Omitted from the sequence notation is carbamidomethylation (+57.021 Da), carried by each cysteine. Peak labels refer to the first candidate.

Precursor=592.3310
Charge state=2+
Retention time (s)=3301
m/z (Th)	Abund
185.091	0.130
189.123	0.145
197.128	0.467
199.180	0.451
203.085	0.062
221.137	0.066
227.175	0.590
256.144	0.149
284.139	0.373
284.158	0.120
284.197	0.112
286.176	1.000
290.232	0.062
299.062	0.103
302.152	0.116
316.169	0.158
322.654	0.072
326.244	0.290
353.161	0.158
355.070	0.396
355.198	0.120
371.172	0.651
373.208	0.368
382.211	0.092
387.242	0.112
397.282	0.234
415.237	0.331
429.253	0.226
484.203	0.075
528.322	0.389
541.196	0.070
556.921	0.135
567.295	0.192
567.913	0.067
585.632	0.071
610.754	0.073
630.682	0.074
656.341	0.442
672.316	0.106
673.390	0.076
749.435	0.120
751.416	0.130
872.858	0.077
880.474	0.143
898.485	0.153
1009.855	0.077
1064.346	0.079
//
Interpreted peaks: 286.176: y3+ | 371.172: internal PWS | 227.175: b2+ | 197.128: internal PV | 199.180: a2+ | 656.341: y6+ | 528.322: b5+ | 284.139: internal PW | 373.208: y4+ | 415.237: internal LVAM | 326.244: b3+ | 397.282: b4+ | 567.295: internal PWSPV | 353.161: internal PWS-H2O | 898.485: b8+ | 256.144: internal PW-CO | 189.123: y2+ | 880.474: b8-H2O+ | 185.091: internal SP | 284.158: internal SPV | 355.198: y4-H2O+ | 302.152: internal VAM | 284.197: internal LVA | 203.085: internal AM
Best candidate: ILVAMPWSPVA - 99%
Mods: none
Chemical formula: C57H90N12O13S
Cleavages seen: 7 of 10
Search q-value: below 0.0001
From protein: NIPSNAP domain-containing protein (CTHT_0010700, G0S0N9)

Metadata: Derived from Thermochaetoides thermophila. Experimental condition: material: purified mitochondrial complex I. The protein sample was treated with trypsin for digestion. The measurements used Orbitrap Fusion Lumos as the mass spectrometer and HCD for fragmentation.